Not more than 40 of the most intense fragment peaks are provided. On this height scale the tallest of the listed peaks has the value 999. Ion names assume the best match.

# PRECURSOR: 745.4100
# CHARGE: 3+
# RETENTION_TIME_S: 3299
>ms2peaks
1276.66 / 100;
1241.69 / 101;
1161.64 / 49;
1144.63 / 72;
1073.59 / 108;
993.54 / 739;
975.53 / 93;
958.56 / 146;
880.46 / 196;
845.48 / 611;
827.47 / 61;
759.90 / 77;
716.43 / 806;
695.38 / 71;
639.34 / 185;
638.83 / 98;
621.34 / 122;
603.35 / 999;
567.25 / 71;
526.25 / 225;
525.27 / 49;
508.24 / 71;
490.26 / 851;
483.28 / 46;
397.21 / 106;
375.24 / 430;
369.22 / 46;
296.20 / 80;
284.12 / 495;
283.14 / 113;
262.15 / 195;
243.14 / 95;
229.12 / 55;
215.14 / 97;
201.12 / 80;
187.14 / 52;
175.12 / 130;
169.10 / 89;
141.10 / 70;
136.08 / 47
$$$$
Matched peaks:
y1 +R: 175.12
y2 +S: 262.15
y3 +I: 375.24
y4 +D: 490.26
y5 +L: 603.35
y6 +I: 716.43
y7 +E: 845.48
y8 +L: 958.56
y9 +N[Deamidated]: 1073.59
y10 +A: 1144.63
y11 +P: 1241.69
y11^2: 621.34
b2 +LT: 215.14
b8: 880.46
b9 +L: 993.54
b11 +PA: 1161.64
b12 +N[Deamidated]: 1276.66
b12^2: 638.83
b13^2 +L: 695.38
b14^2 +E: 759.90
y7-H2O: 827.47
b3-H2O: 296.20
b9-H2O: 975.53
a2: 187.14
PA-CO internal: 141.10
PA internal: 169.10
TV internal: 201.12
DL internal: 229.12
LE internal: 243.14
PAN[Deamidated] internal: 284.12
DLPA internal: 397.21
PAN[Deamidated]LE internal: 526.25
PAN[Deamidated]LEI internal: 639.34
Best hit: LTVLSHNDLPAN[Deamidated]LEILDISR 99%
PTMs: deamidation on N12 | Molecular formula: C98H164N26O33 | Monoisotopic mass: 2233.1954 Da | Precursor mass error: +5.7 ppm | Intensity explained: 95% | Cleavages seen: 13 of 19 | From protein: Toll-like receptor 5 (TLR5, O60602) | Taxon: Homo sapiens | Measured neutral mass: 2233.208 Da | Order not shown by the fragments: L1-T2, V3-D8

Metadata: Organism: Homo sapiens. Cleavage enzyme: trypsin. Fragmentation used: HCD.